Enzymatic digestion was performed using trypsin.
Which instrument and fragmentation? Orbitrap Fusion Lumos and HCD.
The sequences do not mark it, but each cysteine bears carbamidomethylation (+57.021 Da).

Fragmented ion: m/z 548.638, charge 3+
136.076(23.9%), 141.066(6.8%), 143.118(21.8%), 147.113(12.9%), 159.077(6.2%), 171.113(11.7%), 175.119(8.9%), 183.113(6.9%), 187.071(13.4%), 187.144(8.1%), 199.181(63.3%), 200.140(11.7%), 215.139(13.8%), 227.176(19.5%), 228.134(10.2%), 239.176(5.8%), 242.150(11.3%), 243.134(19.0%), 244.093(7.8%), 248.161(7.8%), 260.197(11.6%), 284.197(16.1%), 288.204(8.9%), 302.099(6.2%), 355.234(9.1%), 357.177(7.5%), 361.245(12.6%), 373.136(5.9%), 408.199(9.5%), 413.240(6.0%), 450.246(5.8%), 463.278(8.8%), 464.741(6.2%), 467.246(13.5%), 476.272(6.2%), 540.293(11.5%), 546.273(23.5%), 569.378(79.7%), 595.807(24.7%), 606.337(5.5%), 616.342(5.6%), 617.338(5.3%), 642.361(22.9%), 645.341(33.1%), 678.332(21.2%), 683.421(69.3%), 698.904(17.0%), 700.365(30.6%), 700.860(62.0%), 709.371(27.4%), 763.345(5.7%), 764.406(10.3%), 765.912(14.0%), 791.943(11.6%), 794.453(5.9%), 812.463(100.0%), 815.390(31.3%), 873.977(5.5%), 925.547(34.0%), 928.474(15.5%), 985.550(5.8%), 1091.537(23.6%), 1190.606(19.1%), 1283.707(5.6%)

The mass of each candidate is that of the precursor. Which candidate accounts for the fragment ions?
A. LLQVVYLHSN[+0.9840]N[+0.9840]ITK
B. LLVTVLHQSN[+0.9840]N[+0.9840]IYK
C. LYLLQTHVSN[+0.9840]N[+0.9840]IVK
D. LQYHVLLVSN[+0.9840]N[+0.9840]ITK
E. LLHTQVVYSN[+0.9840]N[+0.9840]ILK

Option A: LLQVVYLHSN[+0.9840]N[+0.9840]ITK. Ion matches (b and y): 18 for A, 4 for B, 2 for C, 7 for D and 6 for E.

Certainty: 0.98
Peak identities: 136.076 immonium Y | 147.113 y1 | 187.144 IT-CO internal | 199.181 a2 | 200.140 QV-CO internal | 215.139 IT internal | 227.176 b2 | 228.134 QV internal | 242.150 LQ internal | 248.161 y2 | 355.234 b3 | 361.245 y3 | 408.199 y7^2+ | 464.741 y8^2+ | 476.272 y4 | 546.273 y9^2+ | 595.807 y10^2+ | 645.341 y11^2+ | 678.332 y6 | 700.365 y12-H2O^2+ | 700.860 y12-NH3^2+ | 709.371 y12^2+ | 765.912 y13^2+ | 815.390 y7 | 928.474 y8 | 1091.537 y9 | 1190.606 y10